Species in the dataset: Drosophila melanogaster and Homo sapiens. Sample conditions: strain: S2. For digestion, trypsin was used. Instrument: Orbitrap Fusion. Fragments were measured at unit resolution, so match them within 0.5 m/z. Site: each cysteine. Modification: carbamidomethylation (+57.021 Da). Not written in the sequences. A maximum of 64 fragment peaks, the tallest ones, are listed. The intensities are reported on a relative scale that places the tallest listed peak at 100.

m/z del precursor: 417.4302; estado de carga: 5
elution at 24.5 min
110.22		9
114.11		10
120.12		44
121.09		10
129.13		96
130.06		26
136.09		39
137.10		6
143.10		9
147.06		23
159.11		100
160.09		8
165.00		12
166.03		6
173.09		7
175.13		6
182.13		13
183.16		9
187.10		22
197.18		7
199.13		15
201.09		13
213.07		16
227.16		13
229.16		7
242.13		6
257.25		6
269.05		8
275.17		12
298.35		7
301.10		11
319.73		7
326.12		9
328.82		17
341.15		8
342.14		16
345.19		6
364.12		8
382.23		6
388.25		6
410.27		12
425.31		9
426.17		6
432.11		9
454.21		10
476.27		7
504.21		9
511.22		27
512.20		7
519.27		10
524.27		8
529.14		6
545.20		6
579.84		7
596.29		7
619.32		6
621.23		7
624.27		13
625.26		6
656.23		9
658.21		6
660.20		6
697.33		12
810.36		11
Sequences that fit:
  SVGLKPDIPEDLYHMIKK (99%)
Molecular formula: C95H155N23O27S | Precursor mass error: -1.8 ppm | Explained intensity: 46% | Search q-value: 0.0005 | Protein: Small ribosomal subunit protein uS15 (RpS13, Q03334) | Taxon: Drosophila melanogaster | Measured neutral mass: 2082.115 Da
Interpreted peaks:
129.13,y(1)-H2O
136.09,Imm-Y
147.06,y(1)
159.11,a(2)
187.10,b(2)
257.25,y(2)-H2O
275.17,y(2)
328.82,y(5) 2+
388.25,y(3)
410.27,y(6) 2+
425.31,y(10) 3+
454.21,b(9) 2+
519.27,y(4)
524.27,y(8) 2+
656.23,y(5)
697.33,b(7)
810.36,b(8)